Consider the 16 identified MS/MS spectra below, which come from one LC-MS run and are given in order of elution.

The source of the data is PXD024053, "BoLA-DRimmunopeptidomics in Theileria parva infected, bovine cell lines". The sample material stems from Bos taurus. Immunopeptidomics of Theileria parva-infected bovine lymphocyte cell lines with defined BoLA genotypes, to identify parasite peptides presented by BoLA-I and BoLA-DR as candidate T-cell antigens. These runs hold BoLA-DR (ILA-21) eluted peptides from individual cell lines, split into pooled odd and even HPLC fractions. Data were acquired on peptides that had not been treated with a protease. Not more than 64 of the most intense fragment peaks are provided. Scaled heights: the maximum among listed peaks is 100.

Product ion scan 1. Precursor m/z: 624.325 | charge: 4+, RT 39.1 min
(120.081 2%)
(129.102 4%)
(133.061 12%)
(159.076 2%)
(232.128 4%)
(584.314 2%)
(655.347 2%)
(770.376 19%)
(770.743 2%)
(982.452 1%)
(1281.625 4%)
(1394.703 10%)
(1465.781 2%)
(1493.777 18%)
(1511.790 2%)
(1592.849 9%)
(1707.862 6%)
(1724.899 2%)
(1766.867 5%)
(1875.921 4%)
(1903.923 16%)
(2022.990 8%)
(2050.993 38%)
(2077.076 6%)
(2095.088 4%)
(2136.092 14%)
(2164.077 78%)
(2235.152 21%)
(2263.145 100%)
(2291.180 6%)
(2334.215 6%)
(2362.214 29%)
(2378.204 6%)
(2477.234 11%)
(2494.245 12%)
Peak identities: b_18 2263.145; b_17 2164.077; b_16 2050.993; b_19 2362.214; a_18 2235.152; b_7 770.376; b_15 1903.923; a_17 2136.092; y_1 133.061; a_16 2022.990; a_19 2334.215; y_13-NH3 1707.862; y_18-NH3 2291.180; b_14 1766.867; a_15 1875.921; y_2 232.128; y_13 1724.899; immonium F 120.081; PSRKD internal 584.314; a_2 159.076; b_6 655.347
Top candidate: DAPSRKDPKYREWHHFLVVN - 0.90
Mods: none | Calculated monoisotopic mass: 2493.2666 Da

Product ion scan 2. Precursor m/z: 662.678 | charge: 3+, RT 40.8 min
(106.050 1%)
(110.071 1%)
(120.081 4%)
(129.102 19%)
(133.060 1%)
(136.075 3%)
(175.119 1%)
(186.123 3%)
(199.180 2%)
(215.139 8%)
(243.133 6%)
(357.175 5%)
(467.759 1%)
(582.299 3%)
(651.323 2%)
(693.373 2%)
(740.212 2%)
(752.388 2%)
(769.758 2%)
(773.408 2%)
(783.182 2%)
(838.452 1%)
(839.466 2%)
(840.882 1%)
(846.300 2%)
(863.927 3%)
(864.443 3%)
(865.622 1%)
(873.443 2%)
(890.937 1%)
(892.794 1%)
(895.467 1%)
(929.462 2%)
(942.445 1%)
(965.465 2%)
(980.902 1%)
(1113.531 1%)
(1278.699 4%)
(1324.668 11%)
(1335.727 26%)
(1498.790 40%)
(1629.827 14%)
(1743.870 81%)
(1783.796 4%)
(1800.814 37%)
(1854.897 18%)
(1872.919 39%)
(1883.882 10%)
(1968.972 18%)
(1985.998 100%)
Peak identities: precursor 1985.998; y_14 1743.870; y_12 1498.790; y_15 1872.919; y_11 1335.727; y_15-H2O 1854.897; y_13 1629.827; a_2 215.139; b_2 243.133; b_3 357.175; y_10 1278.699; immonium F 120.081; y_14-NH3 2+ 863.927; immonium Y 136.075; y_1 175.119
Top candidate: LENMYGMFKKVNARER - 0.90
Mods: none | Calculated monoisotopic mass: 1984.9975 Da

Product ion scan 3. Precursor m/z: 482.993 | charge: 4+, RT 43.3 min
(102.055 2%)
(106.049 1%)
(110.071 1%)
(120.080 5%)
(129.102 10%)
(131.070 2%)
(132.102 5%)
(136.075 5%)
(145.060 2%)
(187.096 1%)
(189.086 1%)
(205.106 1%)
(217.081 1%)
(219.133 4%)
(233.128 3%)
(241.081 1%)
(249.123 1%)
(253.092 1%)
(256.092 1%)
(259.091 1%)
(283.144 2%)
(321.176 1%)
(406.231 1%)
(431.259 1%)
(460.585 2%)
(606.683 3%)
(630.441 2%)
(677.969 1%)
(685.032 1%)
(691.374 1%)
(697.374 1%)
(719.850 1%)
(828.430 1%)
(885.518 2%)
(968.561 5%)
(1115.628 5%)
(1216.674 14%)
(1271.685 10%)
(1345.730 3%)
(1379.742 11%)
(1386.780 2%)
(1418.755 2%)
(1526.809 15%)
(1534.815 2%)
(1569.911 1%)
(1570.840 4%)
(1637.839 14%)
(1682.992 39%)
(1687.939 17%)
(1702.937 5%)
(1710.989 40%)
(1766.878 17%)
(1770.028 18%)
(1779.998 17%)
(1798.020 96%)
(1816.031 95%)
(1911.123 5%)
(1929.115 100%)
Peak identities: y_14-H2O 1766.878; y_12 1526.809; y_10 1216.674; y_13-H2O 1637.839; y_11 1379.742; immonium F 120.080; y_9 1115.628; immonium Y 136.075; y_8 968.561; b_2 145.060; y_11 3+ 460.585; immonium E 102.055; y_1 106.049; y_3 321.176; b_3-H2O 256.092; immonium H 110.071; y_13 2+ 828.430; y_10 3+ 406.231
Top candidate: GSEEFYTFHRQLISKS - 0.99
Mods: none | Calculated monoisotopic mass: 1927.9428 Da

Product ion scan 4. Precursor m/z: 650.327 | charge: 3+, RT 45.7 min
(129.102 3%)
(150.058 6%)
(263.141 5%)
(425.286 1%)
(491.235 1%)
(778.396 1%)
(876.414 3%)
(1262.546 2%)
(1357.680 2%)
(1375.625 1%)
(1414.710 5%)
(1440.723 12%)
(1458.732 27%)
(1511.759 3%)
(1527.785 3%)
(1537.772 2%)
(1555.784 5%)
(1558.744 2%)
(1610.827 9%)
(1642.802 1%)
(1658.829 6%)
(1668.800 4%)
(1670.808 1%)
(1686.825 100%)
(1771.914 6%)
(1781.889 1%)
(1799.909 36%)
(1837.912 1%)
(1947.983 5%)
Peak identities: b_15 1686.825; b_16 1799.909; b_13 1458.732; b_13-H2O 1440.723; a_16 1771.914; y_1 150.058; a_15 1658.829; y_2 263.141; b_14 1555.784; b_15-H2O 1668.800; a_14 1527.785; b_14-H2O 1537.772; b_12 1357.680; y_4 491.235; b_16-H2O 1781.889; b_4 425.286; b_14 2+ 778.396
Top candidate: KPAKPMSQMRMATPMLM - 0.90
Mods: none | Calculated monoisotopic mass: 1947.9589 Da

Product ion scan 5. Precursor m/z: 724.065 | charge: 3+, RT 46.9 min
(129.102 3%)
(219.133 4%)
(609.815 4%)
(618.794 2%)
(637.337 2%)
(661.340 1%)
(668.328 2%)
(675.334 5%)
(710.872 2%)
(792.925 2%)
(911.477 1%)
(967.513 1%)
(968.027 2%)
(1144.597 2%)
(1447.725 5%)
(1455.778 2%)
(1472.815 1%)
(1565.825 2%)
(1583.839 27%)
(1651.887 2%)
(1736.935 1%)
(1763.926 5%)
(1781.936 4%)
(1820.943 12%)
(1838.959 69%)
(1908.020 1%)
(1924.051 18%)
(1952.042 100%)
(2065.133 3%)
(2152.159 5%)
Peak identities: b_17 1952.042; b_16 1838.959; b_13 1583.839; a_17 1924.051; b_16-H2O 1820.943; b_15-H2O 1763.926; b_15 1781.936; y_2 219.133; b_18 2065.133; b_12 1455.778; b_9 1144.597; b_13-H2O 1565.825; b_16-NH3 2+ 911.477; b_17-H2O 2+ 967.513
Top candidate: IYFRNQKGHPTLQPTGLLS - 0.90
Mods: none | Calculated monoisotopic mass: 2169.1695 Da

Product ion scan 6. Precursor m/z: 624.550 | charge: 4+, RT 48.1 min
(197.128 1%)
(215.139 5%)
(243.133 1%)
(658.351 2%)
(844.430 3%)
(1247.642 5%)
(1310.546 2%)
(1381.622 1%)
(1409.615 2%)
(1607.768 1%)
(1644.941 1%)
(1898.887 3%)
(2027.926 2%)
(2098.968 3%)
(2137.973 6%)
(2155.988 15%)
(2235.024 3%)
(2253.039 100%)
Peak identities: y_18 2253.039; y_17 2155.988; y_17-H2O 2137.973; a_2 215.139; y_6 844.430; y_14 1898.887; y_16 2098.968; y_15 2027.926; y_5 658.351; y_12 1607.768; b_2 243.133
Top candidate: ELPGAEYQYKEDEVWEERKP - 0.90
Mods: none | Calculated monoisotopic mass: 2494.1652 Da

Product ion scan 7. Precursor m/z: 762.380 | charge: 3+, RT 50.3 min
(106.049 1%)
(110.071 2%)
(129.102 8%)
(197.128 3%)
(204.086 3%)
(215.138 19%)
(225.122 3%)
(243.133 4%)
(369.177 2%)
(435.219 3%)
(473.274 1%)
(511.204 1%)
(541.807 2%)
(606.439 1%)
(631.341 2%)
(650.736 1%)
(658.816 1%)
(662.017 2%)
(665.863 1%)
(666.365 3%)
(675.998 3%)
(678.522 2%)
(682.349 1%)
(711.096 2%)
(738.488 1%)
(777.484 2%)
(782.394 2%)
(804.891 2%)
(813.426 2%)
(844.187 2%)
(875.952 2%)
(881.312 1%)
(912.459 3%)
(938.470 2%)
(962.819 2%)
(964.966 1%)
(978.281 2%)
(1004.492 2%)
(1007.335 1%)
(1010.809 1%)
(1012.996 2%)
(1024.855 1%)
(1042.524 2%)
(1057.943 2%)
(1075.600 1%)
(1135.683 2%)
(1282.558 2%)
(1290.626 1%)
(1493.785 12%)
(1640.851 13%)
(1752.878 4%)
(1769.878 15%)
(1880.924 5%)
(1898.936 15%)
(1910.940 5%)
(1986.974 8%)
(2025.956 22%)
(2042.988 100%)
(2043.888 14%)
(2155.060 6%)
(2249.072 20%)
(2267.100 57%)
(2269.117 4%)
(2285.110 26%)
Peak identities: y_17 2042.988; precursor 2285.110; y_17-NH3 2025.956; a_2 215.138; y_15 1898.936; y_14 1769.878; y_13 1640.851; y_12 1493.785; y_15-H2O 1880.924; y_14-NH3 1752.878; b_2 243.133; b_2-H2O 225.122; y_4 435.219; b_4-H2O 369.177; y_9 2+ 541.807; y_17-H2O 2+ 1012.996; immonium H 110.071; y_11 2+ 665.863; y_8 2+ 473.274
Top candidate: EIGSEEFYTFHRQLISKSN - 0.99
Mods: none | Calculated monoisotopic mass: 2284.1124 Da

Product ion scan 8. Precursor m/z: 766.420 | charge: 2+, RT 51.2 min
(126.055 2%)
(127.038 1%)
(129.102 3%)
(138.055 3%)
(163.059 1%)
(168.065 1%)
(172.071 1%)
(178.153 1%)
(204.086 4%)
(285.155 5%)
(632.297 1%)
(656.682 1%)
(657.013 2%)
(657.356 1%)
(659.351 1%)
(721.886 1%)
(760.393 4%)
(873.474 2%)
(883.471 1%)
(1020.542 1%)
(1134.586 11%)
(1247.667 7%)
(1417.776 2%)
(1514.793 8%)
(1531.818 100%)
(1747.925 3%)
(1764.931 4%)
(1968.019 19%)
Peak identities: precursor 1531.818; y_9 1134.586; y_10 1247.667; b_3 285.155; y_6 760.393; y_12 1417.776; y_7 873.474; b_2 172.071; y_8 1020.542; y_5 632.297; b_12 2+ 721.886; b_6 659.351
Top candidate: NGLINFIKQEREA - 0.99
Mods: none | Calculated monoisotopic mass: 1530.8154 Da

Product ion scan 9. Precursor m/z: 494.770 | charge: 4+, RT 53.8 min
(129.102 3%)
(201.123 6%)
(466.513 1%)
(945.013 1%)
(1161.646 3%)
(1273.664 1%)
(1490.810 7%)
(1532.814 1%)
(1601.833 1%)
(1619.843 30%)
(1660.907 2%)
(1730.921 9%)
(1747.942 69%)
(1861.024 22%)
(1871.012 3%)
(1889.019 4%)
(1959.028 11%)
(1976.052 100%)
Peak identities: precursor 1976.052; y_14 1747.942; y_13 1619.843; y_15 1861.024; y_14-NH3 1730.921; y_12 1490.810; a_2 201.123; b_15 1871.012; y_9 1161.646; y_13-H2O 1601.833; y_10-NH3 1273.664
Top candidate: DIKESIETMRIRLERS - 0.90
Mods: none | Calculated monoisotopic mass: 1975.0521 Da

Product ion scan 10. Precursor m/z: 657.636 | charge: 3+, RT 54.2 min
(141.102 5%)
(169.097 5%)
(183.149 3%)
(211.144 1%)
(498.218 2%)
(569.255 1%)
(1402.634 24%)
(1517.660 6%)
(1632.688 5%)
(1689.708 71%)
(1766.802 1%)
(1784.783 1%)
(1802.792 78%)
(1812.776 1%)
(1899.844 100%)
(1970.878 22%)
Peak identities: y_15 1899.844; y_14 1802.792; y_13 1689.708; y_10 1402.634; precursor 1970.878; y_11 1517.660; a_2 141.102; b_2 169.097; y_12 1632.688; PL-CO internal 183.149; PLGDD internal 498.218; PL internal 211.144; y_14-H2O 1784.783; b_6 569.255
Top candidate: APLGDDFRYTERTEWD - 0.90
Mods: none | Calculated monoisotopic mass: 1969.8806 Da

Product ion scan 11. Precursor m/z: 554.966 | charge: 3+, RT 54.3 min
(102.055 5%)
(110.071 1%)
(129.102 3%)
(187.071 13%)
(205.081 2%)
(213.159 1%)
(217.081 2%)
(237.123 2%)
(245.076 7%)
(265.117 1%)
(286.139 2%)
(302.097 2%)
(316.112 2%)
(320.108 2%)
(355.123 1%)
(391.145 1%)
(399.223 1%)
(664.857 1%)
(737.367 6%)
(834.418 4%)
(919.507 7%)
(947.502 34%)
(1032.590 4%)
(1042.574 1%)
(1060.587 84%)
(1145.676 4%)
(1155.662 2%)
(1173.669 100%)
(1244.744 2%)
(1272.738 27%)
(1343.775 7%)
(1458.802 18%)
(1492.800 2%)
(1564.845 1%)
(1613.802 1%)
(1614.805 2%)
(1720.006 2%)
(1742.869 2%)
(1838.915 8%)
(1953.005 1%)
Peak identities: b_10 1173.669; b_9 1060.587; b_8 947.502; b_11 1272.738; b_13 1458.802; y_2-H2O 187.071; a_8 919.507; DE internal 245.076; b_12 1343.775; b_6 737.367; immonium E 102.055; a_9 1032.590; b_7 834.418; a_10 1145.676; VAD internal 286.139; ADE internal 316.112; DE-CO internal 217.081; a_11 1244.744; y_2 205.081; b_10-H2O 1155.662; y_3 320.108; y_3-H2O 302.097; b_9-H2O 1042.574; immonium H 110.071; LVAD internal 399.223; LV internal 213.159; y_4 391.145
Top candidate: HSDRIQPIILVADEG - 0.99
Mods: none | Calculated monoisotopic mass: 1661.8737 Da

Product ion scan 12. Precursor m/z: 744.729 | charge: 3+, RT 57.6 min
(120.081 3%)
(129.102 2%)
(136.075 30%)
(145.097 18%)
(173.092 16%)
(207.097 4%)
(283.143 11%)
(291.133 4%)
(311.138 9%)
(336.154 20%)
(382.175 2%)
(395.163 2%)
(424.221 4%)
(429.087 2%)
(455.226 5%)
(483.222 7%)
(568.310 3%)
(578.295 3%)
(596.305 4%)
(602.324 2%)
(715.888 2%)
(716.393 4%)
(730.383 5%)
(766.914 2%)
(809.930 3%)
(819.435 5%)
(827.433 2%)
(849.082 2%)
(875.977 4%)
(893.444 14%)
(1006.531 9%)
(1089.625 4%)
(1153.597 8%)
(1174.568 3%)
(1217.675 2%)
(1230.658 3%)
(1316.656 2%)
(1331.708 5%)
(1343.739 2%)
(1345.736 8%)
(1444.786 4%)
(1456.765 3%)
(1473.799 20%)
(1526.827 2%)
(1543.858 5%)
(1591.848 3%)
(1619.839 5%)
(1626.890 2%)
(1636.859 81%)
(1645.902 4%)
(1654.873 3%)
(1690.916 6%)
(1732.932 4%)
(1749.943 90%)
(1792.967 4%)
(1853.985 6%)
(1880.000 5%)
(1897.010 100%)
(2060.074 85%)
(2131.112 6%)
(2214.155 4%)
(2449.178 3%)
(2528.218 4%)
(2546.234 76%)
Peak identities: y_16 1897.010; y_15 1749.943; y_17 2060.074; y_14 1636.859; immonium Y 136.075; b_3 336.154; y_13 1473.799; a_2 145.097; b_2 173.092; YF-CO internal 283.143; YF internal 311.138; y_12 1345.736; b_4 483.222; y_18 2131.112; a_4 455.226; y_16-NH3 1880.000; y_14-NH3 1619.839; b_5 596.305; y_10 1089.625; y_2 207.097; YFL internal 424.221; a_5 568.310; y_13-NH3 1456.765; b_5-H2O 578.295; immonium F 120.081; y_14-H2O 2+ 809.930; AYF internal 382.175; y_11 1217.675
Top candidate: TAYFLYQQQGRLDKLTVTS - 0.99
Mods: none | Calculated monoisotopic mass: 2231.1586 Da

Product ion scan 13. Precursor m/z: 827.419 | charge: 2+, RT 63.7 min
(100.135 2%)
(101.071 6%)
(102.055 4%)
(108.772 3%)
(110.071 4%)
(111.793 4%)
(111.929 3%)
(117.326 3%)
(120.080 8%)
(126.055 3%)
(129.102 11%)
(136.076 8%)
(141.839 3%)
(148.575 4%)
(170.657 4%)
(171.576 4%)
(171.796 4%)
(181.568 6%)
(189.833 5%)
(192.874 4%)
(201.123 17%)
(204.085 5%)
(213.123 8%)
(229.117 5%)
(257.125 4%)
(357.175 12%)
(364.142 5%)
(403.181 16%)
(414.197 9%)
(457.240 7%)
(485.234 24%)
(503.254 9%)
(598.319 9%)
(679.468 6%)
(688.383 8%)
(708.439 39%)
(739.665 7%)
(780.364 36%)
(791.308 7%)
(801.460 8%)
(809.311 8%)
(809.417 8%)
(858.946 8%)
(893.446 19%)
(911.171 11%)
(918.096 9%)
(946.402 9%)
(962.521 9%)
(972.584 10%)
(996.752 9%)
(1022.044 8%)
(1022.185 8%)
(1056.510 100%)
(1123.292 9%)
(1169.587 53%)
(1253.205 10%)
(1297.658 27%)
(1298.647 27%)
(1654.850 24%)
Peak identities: y_9 1056.510; y_10 1169.587; y_7 780.364; y_12 1297.658; b_5 485.234; y_8 893.446; a_2 201.123; b_3 357.175; b_6 598.319; y_5 503.254; b_4 414.197; immonium Y 136.076; a_5 457.240; immonium Q 101.071; b_2 229.117; QGA internal 257.125
Top candidate: DLQGAIYIYNGRVDG - 0.99
Mods: none | Calculated monoisotopic mass: 1652.8158 Da

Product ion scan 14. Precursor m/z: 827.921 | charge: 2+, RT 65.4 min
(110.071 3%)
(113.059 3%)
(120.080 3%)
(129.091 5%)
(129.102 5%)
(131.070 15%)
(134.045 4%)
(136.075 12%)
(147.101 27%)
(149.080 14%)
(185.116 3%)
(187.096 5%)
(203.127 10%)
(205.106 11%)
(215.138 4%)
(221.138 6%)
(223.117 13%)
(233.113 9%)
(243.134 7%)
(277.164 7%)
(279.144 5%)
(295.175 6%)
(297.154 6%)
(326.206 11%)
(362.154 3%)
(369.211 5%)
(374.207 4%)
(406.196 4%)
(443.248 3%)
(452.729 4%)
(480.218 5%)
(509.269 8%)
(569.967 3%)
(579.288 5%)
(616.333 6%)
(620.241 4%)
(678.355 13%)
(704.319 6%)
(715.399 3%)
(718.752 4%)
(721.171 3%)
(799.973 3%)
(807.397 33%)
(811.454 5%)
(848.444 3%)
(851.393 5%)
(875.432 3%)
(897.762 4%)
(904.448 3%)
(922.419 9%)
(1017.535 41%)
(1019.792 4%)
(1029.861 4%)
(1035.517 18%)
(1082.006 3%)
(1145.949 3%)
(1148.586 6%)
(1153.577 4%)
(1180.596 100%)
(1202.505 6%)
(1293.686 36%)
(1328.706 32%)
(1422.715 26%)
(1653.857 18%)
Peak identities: b_10 1180.596; b_9 1017.535; b_11 1293.686; b_7 807.397; b_12 1422.715; b_6 678.355; immonium Y 136.075; y_2 233.113; b_9 2+ 509.269; IE internal 243.134; PLYIE internal 616.333; b_5 579.288; b_4 480.218; IE-CO internal 215.138; y_1 134.045; b_8 2+ 452.729; YIE internal 406.196; PLY internal 374.207; y_7 848.444; b_8 904.448; y_3 362.154; immonium H 110.071; PLYIEV internal 715.399
Top candidate: INHDVVEPLYIEVD - 0.99
Mods: none | Calculated monoisotopic mass: 1653.8250 Da

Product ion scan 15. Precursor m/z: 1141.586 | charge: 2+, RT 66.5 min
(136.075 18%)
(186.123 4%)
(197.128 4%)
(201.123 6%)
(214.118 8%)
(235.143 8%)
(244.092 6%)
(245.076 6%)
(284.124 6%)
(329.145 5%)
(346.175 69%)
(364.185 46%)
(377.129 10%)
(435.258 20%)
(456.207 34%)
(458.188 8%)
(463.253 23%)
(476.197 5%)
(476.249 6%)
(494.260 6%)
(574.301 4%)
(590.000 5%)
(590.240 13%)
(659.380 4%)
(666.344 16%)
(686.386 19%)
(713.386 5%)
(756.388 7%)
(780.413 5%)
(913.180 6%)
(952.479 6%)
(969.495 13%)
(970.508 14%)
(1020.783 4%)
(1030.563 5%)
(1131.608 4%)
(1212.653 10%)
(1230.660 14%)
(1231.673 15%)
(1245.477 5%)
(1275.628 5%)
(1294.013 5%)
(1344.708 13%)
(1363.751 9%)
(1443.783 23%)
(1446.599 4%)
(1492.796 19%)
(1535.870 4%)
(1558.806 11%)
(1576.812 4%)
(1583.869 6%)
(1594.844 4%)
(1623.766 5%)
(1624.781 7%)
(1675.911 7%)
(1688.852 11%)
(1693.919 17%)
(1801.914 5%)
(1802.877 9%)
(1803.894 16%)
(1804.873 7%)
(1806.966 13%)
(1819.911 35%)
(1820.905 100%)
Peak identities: b_3-H2O 346.175; b_3 364.185; y_16 1819.911; b_4 463.253; a_4 435.258; b_13 1492.796; immonium Y 136.075; y_16-NH3 isotope 1803.894; b_16 1806.966; y_5 590.240; y_3 377.129; y_16-NH3 1802.877; y_4-H2O 458.188; y_14 isotope 1624.781; y_2-NH3 245.076; b_2 201.123; y_2-H2O 244.092; y_14 1623.766; y_4 476.197; NVD internal 329.145; b_6 659.380; b_14-NH3 1576.812
Top candidate: VTYVPVTTFKDLQTVNVDEN - 0.90
Mods: none | Calculated monoisotopic mass: 2281.1478 Da

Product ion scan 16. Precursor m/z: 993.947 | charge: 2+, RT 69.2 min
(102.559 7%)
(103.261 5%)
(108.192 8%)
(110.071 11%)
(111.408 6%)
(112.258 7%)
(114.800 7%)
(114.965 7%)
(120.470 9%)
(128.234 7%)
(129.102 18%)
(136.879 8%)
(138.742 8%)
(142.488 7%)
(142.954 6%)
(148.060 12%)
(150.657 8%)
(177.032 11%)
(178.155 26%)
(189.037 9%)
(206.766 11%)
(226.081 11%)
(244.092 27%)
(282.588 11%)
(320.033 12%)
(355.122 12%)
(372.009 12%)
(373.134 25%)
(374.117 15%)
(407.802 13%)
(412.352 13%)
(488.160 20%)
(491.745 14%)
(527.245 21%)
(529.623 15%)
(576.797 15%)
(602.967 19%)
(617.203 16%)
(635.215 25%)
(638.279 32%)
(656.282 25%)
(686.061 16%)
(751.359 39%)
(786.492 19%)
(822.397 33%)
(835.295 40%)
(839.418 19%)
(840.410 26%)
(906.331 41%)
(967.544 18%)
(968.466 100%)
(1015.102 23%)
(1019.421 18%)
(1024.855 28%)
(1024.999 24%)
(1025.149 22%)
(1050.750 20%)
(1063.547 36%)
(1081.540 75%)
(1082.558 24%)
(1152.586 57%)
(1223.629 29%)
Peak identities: b_9 968.466; b_10 1081.540; b_11 1152.586; y_8 906.331; y_7 835.295; b_7-H2O 751.359; b_10-H2O 1063.547; b_8-H2O 822.397; b_6-H2O 638.279; b_12 1223.629; EN internal 244.092; b_8 840.410; b_6 656.282; ENE internal 373.134; y_5 635.215; PTAEQ internal 527.245; NEED internal 488.160; y_9 1019.421; y_5-H2O 617.203; y_3-H2O 374.117; ENE-H2O internal 355.122; y_1 148.060; EN-H2O internal 226.081
Top candidate: EPTAEQLAQIAAENEEDE - 0.90
Mods: none | Calculated monoisotopic mass: 1985.8702 Da